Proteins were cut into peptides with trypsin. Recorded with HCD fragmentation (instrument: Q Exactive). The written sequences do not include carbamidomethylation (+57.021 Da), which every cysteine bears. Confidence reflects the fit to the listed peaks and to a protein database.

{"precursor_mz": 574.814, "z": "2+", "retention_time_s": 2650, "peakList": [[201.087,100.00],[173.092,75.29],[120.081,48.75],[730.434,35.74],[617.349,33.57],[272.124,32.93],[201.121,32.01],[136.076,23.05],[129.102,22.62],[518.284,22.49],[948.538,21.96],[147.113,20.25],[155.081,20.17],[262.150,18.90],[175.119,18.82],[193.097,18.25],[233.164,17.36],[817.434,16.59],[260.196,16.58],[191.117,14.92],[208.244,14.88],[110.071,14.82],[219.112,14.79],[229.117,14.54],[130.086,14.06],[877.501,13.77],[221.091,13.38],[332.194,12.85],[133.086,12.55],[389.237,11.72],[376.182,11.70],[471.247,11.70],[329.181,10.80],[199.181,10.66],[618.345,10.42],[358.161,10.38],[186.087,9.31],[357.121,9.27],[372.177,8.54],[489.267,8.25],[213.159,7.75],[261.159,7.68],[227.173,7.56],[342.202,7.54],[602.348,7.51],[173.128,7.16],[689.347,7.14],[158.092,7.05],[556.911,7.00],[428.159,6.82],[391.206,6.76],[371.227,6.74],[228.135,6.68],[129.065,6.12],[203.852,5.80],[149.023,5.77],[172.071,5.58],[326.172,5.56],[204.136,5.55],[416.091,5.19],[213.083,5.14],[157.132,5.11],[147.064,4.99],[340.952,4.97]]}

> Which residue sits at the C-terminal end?
Lysine [K].

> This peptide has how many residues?
Number of residues: 10.

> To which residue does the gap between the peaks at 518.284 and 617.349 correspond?
The spacing comes out at 99.065. That corresponds to valine (V), residue mass 99.068.

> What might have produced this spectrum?
AEAFIVEELK - 99%

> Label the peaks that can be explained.
120.081 immonium F, 129.102 y1-18, 130.086 y1-17, 147.113 y1, 173.092 a2, 191.117 internal-AF-28, 201.087 b2, 201.121 internal-VE-28, 213.159 internal-IV, 219.112 internal-AF, 229.117 internal-VE, 233.164 internal-FI-28, 260.196 y2, 261.159 internal-FI, 272.124 b3, 332.194 internal-AFI, 342.202 internal-IVE, 358.161 internal-VEE, 371.227 y3-18, 372.177 internal-EEL, 389.237 y3, 471.247 internal-IVEE, 489.267 internal-FIVE, 518.284 y4, 617.349 y5, 730.434 y6, 877.501 y7, 948.538 y8